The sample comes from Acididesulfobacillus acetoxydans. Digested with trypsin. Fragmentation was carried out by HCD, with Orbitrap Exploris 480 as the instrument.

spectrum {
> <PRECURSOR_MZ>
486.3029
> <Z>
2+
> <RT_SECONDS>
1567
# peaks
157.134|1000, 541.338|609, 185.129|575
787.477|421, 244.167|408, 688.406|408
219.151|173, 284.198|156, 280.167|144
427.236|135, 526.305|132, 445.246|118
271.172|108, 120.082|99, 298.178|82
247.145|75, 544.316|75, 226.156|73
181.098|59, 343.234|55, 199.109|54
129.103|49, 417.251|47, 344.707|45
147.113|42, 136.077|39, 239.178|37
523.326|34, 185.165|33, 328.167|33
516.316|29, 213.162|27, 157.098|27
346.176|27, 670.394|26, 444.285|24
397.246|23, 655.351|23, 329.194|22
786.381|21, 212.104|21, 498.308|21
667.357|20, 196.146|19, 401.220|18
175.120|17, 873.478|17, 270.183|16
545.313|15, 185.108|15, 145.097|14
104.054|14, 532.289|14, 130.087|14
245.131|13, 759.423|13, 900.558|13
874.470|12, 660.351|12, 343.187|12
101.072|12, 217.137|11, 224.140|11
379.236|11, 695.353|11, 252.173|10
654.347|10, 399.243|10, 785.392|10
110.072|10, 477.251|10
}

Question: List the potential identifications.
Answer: AIVFPTVPK (prob. 0.99)

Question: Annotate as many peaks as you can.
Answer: 120.082: imm(F); 129.103: y1-H2O; 130.087: y1-NH3; 147.113: y1; 157.134: a2; 181.098: int(PT-H2O); 185.129: b2; 185.165: int(IV-CO); 199.109: int(PT); 213.162: int(IV); 219.151: int(VF-CO); 226.156: y2-H2O; 244.167: y2; 245.131: int(FP); 247.145: int(VF); 271.172: y5++; 280.167: int(PTV-H2O); 284.198: b3; 298.178: int(PTV); 328.167: int(FPT-H2O); 343.234: y3; 344.707: y6++; 346.176: int(FPT); 444.285: y4; 445.246: int(VFPT); 523.326: y5-H2O; 541.338: y5; 670.394: y6-H2O; 688.406: y6; 787.477: y7; 900.558: y8

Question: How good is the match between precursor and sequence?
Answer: The expected m/z is 486.2999, making the error +6.3 ppm.

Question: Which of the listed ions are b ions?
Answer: b2 and b3.

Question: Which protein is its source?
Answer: 8-amino-7-oxononanoate synthase (DEACI_1361, A0A8S0W2I6), residues 353 to 361.